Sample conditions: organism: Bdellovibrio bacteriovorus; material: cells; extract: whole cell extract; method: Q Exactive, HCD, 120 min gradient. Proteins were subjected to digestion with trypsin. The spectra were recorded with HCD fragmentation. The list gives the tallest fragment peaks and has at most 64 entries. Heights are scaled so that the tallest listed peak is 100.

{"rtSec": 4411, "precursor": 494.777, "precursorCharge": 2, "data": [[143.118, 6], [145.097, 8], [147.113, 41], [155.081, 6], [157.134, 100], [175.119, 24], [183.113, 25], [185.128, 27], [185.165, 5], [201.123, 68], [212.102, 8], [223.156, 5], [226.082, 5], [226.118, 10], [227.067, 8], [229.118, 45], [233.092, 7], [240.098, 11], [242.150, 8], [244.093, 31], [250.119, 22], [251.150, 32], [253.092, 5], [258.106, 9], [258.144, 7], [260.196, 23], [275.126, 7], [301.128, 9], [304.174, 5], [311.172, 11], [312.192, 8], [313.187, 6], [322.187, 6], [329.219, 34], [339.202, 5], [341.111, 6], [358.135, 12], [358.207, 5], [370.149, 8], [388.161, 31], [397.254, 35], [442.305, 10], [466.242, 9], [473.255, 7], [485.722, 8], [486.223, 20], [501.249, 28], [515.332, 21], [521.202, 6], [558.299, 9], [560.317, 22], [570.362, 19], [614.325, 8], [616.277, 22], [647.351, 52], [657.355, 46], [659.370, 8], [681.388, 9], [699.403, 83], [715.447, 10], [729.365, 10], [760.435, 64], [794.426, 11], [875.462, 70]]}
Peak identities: 875.46 y_7; 201.12 a_2; 760.44 y_6; 647.35 y_5; 229.12 b_2; 147.11 y_1; 397.25 y_3; 388.16 SYH internal; 260.20 y_2; 560.32 y_4; 370.15 SYH-H2O internal
Candidate sequences:
* IDLSYHLK (prob. 99%)
Formula: C46H73N11O13; Monoisotopic mass: 987.5389 Da; Intensity explained: 36%; Protein match: Osmotically inducible protein OsmC (yhfA, Q6MNU5); Protein positions: 87-94; Protein's organism: Bdellovibrio bacteriovorus; Neutral mass: 987.539 Da